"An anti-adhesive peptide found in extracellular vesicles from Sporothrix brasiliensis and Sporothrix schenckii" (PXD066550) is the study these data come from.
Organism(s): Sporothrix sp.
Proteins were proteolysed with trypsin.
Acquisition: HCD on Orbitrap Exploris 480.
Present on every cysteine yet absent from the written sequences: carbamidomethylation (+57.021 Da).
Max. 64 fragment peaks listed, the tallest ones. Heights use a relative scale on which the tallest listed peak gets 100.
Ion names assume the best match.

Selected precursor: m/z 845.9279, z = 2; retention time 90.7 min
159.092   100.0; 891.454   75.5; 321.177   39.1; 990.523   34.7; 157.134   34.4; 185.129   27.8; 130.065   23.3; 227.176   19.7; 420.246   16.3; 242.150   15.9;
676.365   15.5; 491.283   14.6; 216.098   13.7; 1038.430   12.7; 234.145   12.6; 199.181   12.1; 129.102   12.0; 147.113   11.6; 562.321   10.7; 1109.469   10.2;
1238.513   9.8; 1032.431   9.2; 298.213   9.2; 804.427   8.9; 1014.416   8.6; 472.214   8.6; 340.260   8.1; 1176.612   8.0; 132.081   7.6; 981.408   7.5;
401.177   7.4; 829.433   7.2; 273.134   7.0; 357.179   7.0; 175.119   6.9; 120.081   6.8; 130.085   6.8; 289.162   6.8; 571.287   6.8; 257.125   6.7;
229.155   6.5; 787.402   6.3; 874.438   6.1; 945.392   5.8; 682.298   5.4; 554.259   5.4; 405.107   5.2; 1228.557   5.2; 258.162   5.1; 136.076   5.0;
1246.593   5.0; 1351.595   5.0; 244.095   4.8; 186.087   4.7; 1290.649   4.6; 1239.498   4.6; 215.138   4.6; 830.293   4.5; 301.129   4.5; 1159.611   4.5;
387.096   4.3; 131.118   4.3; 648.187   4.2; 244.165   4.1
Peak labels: 175.119 y(1) +R, 289.162 y(2) +N, 682.298 y(5) +FMD, 981.408 y(8) +PSD, 1038.430 y(9) +G, 1109.469 y(10) +A, 1238.513 y(11) +E, 1351.595 y(12) +I, 227.176 b(2) +IL, 340.260 b(3) +L, 199.181 a(2), 120.081 Imm-F
Likeliest peptide: ILLIEAGPSDFMDNR
Match confidence: highly likely
PTMs: none
Chemical formula: C74H119N19O24S
Error: +1.0 ppm
Cleavages seen: 9 of 14
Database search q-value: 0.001
Observed mass: 1689.841 Da
Probable co-eluting peptide: AIIQDCEDSLTNWVSQNAAVSSK, charge 3, m/z 846.07; its peaks: 147.113 y(1), 185.129 b(2), 234.145 y(2), 298.213 b(3), 321.177 y(3), 420.246 y(4), 491.283 y(5), 562.321 y(6), 676.365 y(7), 804.427 y(8), 891.454 y(9), 945.392 b(8), 990.523 y(10), 1032.431 b(9), 1290.649 y(12)